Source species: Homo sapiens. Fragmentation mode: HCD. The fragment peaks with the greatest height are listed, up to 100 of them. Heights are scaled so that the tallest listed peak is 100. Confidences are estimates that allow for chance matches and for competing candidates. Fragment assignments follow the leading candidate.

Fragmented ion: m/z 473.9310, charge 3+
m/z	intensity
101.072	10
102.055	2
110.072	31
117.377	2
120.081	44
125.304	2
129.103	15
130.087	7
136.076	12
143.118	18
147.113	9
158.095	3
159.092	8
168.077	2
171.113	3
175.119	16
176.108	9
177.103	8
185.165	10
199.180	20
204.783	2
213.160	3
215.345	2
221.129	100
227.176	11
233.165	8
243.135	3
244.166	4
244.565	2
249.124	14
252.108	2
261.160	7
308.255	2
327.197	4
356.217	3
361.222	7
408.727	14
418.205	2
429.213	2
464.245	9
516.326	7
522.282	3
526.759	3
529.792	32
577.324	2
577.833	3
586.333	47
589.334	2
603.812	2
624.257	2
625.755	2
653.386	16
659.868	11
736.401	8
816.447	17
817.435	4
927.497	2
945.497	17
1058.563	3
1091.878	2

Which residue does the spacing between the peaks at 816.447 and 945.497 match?
It works out to 129.050, which fits glutamate (E) (residue mass 129.043).

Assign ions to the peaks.
m/z 147.11: y1 +K
m/z 516.33: y4 +NRV
m/z 653.39: y5 +H
m/z 327.20: y5^2
m/z 816.45: y6 +Y
m/z 408.73: y6^2
m/z 945.50: y7 +E
m/z 529.79: y8^2 +L
m/z 586.33: y9^2 +L
m/z 659.87: y10^2 +F
m/z 249.12: b2 +TF
m/z 129.10: y1-H2O
m/z 130.09: y1-NH3
m/z 464.25: y7-H2O^2
m/z 577.32: y9-H2O^2
m/z 221.13: a2
m/z 199.18: internal LL-CO
m/z 227.18: internal LL
m/z 233.17: internal FL-CO
m/z 243.14: internal LE
m/z 252.11: internal HN
m/z 261.16: internal FL
m/z 356.22: internal LLE
m/z 102.06: E immonium
m/z 110.07: H immonium
m/z 120.08: F immonium
m/z 136.08: Y immonium

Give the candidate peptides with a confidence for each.
TFLLEYHNRVK
Probability correct: 0.99
Also possible: none in contention

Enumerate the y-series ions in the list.
y1, y4, y5, y6, y7, y8, y9 and y10.

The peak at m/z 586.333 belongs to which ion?
m/z 586.333 is identified as y9^2, representing the last 9 residues (LLEYHNRVK), charge 2+.

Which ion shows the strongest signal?
The ion a2 accounts for m/z 221.129: the first 2 residues (TF), charge 1+, minus CO.

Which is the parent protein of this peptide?
Sorting nexin-6 (SNX6, Q9UNH7), residues 215 to 225.